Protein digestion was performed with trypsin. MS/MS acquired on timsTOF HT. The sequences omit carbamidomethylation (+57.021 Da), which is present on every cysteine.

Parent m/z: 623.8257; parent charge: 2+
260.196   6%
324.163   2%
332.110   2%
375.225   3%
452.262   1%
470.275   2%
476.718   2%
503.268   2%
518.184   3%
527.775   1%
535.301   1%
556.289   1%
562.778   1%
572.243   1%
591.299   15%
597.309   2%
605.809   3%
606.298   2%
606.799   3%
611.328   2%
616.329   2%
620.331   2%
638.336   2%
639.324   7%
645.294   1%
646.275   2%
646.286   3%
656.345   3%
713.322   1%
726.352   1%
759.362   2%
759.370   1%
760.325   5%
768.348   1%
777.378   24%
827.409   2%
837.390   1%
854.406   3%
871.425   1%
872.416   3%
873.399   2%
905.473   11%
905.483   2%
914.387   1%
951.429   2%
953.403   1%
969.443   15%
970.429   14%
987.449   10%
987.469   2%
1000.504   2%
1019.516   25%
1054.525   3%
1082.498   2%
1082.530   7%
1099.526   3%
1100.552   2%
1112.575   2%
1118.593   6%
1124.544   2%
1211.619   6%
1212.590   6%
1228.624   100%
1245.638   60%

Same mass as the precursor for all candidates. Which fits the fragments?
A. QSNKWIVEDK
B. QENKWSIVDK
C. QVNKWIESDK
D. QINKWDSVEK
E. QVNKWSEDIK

E = QVNKWSEDIK. Matched b and y ions: 2 for A, 2 for B, 8 for C, 4 for D and 12 for E.

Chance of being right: 0.99
Peak labels:
m/z 1019.516: y8
m/z 777.378: y6
m/z 591.299: y5
m/z 969.443: b8-H2O
m/z 970.429: b8-NH3
m/z 905.473: y7
m/z 987.449: b8
m/z 639.324: b5-NH3
m/z 1082.530: b9-H2O
m/z 1118.593: y9
m/z 260.196: y2
m/z 872.416: b7
m/z 854.406: b7-H2O
m/z 656.345: b5
m/z 375.225: y3
m/z 638.336: b5-H2O
m/z 324.163: b3-H2O
m/z 1100.552: b9
m/z 332.110: internal SED
m/z 470.275: b4
m/z 452.262: b4-H2O
m/z 726.352: b6-NH3
m/z 759.370: y6-H2O